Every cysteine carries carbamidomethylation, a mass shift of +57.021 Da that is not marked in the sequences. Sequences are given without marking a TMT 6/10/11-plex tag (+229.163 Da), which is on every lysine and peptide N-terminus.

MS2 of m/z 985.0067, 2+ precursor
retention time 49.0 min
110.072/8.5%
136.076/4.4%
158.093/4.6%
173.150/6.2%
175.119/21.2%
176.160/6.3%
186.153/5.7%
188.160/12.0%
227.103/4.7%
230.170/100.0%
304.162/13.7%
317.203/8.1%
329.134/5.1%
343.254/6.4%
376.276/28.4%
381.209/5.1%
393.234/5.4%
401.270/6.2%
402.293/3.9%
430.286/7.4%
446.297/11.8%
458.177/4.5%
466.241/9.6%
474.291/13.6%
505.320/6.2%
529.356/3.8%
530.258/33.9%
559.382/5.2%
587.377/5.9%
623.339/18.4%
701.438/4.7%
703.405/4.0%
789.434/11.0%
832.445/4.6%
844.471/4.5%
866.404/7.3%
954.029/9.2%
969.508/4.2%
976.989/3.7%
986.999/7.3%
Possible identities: {"PFLSDNLTNDSCK": "70%"}
Precursor neutral mass: 1967.999 Da
Labelled peaks:
110.072/8.5% [?]
136.076/4.4% [?]
158.093/4.6% [?]
173.150/6.2% [?]
175.119/21.2% [?]
176.160/6.3% [?]
186.153/5.7% [?]
188.160/12.0% [?]
227.103/4.7% [?]
230.170/100.0% [whole tag]
304.162/13.7% [?]
317.203/8.1% [?]
329.134/5.1% [?]
343.254/6.4% [?]
376.276/28.4% [y1]
381.209/5.1% [?]
393.234/5.4% [?]
401.270/6.2% [?]
402.293/3.9% [?]
430.286/7.4% [?]
446.297/11.8% [a2]
458.177/4.5% [?]
466.241/9.6% [?]
474.291/13.6% [b2]
505.320/6.2% [?]
529.356/3.8% [?]
530.258/33.9% [?]
559.382/5.2% [a3]
587.377/5.9% [b3]
623.339/18.4% [y3]
701.438/4.7% [?]
703.405/4.0% [?]
789.434/11.0% [b5]
832.445/4.6% [?]
844.471/4.5% [?]
866.404/7.3% [?]
954.029/9.2% [?]
969.508/4.2% [?]
976.989/3.7% [?]
986.999/7.3% [?]

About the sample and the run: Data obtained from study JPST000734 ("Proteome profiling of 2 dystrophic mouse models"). Material from Mus musculus was analysed. enzyme=trypsin. Fragmentation by HCD; spectra measured on Q Exactive.